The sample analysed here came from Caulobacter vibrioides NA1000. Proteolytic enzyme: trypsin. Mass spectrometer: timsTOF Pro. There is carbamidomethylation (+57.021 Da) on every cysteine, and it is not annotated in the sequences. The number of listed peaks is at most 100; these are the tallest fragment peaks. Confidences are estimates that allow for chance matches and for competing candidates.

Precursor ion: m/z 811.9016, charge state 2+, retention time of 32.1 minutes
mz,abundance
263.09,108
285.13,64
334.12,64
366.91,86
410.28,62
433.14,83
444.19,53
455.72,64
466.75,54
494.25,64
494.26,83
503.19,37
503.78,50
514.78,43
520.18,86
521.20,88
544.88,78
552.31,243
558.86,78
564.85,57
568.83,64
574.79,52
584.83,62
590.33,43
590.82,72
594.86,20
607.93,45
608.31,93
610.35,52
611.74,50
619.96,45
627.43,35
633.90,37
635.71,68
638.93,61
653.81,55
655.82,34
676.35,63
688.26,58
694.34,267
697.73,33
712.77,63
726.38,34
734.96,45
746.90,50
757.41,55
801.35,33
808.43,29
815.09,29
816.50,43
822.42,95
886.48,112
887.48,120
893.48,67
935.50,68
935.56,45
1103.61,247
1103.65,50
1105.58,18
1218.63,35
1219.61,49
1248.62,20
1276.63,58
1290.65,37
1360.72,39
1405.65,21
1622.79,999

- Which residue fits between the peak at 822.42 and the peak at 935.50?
  The peaks are 113.08 apart, matching leucine or isoleucine (L/I) with residue mass 113.08.

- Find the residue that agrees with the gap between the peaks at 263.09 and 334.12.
  Here the gap is 71.03, a match for alanine (A) with its residue mass of 71.04.

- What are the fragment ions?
  b2 263.09
b3 334.12
y4 494.26
y9++ 503.78
b5 520.18
y10++ 552.31
int PALKAE 610.35
y6 694.34
b8 801.35
y7 822.42
y8 935.50
y10 1103.61
y11 1218.63
y13 1360.72
b13 1405.65
parent 1622.79

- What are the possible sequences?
  MMAADPALKAEFEAK, 99%

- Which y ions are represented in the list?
  y4, y6, y7, y8, y9, y10, y11 and y13.

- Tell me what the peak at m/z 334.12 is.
  The ion observed at m/z 334.12 is b3. It represents the first 3 residues (MMA), charge 1+.

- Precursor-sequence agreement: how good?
  The m/z calculates to 811.8995, so the error is +2.6 ppm.